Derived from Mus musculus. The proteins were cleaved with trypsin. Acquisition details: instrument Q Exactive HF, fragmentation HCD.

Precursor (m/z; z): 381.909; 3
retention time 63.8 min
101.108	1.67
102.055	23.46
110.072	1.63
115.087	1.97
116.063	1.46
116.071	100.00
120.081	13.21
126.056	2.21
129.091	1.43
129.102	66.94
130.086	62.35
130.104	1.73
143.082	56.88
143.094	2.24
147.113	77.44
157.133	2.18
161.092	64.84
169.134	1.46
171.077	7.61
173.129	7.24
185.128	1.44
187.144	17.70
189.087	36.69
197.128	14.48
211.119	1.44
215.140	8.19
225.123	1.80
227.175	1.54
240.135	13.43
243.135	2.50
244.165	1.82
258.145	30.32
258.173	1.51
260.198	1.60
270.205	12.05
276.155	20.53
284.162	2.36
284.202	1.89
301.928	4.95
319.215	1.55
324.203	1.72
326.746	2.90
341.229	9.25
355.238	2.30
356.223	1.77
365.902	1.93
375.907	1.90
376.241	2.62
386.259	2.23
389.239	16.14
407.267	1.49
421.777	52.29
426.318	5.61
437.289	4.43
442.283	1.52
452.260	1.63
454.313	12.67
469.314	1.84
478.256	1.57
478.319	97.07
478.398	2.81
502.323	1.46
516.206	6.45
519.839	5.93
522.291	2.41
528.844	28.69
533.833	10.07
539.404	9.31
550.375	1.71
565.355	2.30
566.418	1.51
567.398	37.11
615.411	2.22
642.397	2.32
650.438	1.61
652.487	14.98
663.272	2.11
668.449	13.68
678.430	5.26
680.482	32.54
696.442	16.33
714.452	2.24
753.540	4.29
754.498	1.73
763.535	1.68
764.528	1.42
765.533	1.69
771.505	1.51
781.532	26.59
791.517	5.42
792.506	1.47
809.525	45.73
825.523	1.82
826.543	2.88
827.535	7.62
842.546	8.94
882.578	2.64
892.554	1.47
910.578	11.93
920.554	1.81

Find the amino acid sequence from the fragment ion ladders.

The neutral mass is 1142.705 Da for the 3+ precursor at m/z 381.909.

y ions: C-terminus first, starting mass water plus a proton (19.018):
y1 147.113: +128.095 = K
y2 276.155: +129.042 = E
y3 389.239: +113.084 = L/I
y4 502.323: +113.084 = L/I
y5 615.411: +113.088 = L/I
y6 771.505: +156.094 = R
y7 842.546: +71.041 = A
Intact peptide (MH+) less the final y ion: 301.17 = an unresolved gap

b series read N-terminus first; origin at a proton (1.007):
b2 189.087: +188.080 = maybe G + M, or S + T; order not shown
b 642.397: +453.310 = an unresolved gap

From b 189.087, y 842.546 and the neutral mass: 113.09 = L/I

Reading, N- to C-terminus: [188.080]LARLLLEK (unresolved stretches are given as masses). Each L may be isoleucine.

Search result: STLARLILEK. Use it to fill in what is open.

188.080 Da is ST, whose residues add up to 188.080.
Total: 1142.702 Da calculated, 1142.705 Da from the precursor.

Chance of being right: 0.99
Interpreted peaks: 147.113 y1, 276.155 y2, 389.239 y3, 502.323 y4, 615.411 y5, 771.505 y6, 386.259 y6^2, 842.546 y7, 421.777 y7^2, 478.319 y8^2, 319.215 y8^3, 528.844 y9^2, 189.087 b2, 642.397 b6, 129.102 y1-H2O, 130.086 y1-NH3, 258.145 y2-H2O, 825.523 y7-NH3, 469.314 y8-H2O^2, 519.839 y9-H2O^2, 171.077 b2-H2O, 284.162 b3-H2O, 161.092 a2, 375.907 prec-H2O^3, 157.133 internal LA-CO, 185.128 internal LA, 187.144 internal TL-CO, 197.128 internal TL-H2O, 215.140 internal TL, 225.123 internal LE-H2O, 227.175 internal LI, 243.135 internal LE, 341.229 internal LAR, 454.313 internal LARL, 101.108 immonium K, 102.055 immonium E, 130.104 y1-H2O 13C, 376.241 prec-H2O^3 13C